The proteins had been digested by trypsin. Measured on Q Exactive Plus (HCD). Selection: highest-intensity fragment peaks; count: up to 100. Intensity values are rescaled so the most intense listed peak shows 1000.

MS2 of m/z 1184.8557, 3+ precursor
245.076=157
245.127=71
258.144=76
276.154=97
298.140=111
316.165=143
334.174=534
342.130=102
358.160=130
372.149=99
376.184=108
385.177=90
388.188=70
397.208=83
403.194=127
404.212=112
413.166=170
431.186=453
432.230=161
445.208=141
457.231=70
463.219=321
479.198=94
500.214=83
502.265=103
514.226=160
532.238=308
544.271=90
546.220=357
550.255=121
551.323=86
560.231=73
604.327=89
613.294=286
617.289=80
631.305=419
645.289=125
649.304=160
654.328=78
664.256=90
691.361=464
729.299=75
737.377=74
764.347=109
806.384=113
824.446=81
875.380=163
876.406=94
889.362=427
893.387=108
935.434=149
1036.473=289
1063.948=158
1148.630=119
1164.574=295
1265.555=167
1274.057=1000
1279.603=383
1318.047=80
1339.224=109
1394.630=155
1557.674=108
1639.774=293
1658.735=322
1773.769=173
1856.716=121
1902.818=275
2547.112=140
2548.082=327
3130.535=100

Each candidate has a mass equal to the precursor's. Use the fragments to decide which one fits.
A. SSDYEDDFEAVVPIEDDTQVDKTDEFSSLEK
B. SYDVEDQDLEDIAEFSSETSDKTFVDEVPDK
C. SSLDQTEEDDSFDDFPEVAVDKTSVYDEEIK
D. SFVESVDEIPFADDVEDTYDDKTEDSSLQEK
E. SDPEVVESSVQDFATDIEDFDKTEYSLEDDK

D, namely SFVESVDEIPFADDVEDTYDDKTEDSSLQEK.

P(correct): 99%
Fragment ions: 276.15 = y2, 404.21 = y3, 604.33 = y5, 691.36 = y6, 806.38 = y7, 935.43 = y8, 1036.47 = y9, 1164.57 = y10, 1279.60 = y11, 1394.63 = y12, 1557.67 = y13, 1658.74 = y14, 1773.77 = y15, 1902.82 = y16, 2547.11 = y22, 1274.06 = y22^2, 334.17 = b3, 463.22 = b4, 550.26 = b5, 764.35 = b7, 893.39 = b8, 258.14 = y2-18, 1265.56 = y22-17^2, 316.17 = b3-18, 445.21 = b4-18, 532.24 = b5-18, 631.31 = b6-18, 875.38 = b8-18, 245.08 = int DE, 245.13 = int PF, 358.16 = int DEI, 376.18 = int FVE, 457.23 = int VDEI, 546.22 = int PFADD, 645.29 = int PFADDV